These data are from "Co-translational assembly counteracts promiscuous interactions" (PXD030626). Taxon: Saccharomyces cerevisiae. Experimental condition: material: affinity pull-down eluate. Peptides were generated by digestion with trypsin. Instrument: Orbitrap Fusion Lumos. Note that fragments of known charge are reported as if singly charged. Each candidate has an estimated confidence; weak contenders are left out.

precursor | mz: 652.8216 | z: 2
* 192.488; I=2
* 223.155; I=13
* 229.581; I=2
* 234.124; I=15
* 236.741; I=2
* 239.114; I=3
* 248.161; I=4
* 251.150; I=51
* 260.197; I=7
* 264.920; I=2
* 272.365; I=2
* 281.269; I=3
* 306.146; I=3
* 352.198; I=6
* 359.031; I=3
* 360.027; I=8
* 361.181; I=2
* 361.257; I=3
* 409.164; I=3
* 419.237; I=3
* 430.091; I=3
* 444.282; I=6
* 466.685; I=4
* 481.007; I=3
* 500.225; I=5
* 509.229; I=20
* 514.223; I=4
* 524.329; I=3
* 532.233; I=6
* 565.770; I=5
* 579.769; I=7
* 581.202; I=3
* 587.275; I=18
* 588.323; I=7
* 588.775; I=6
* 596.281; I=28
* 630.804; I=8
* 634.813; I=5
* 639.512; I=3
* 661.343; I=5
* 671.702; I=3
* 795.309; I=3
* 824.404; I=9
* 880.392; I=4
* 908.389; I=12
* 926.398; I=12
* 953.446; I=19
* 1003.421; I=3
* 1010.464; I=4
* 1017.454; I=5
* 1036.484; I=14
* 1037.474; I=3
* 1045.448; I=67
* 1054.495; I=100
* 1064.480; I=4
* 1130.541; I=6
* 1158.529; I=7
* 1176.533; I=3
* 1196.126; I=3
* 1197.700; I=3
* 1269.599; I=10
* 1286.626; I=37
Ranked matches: unknown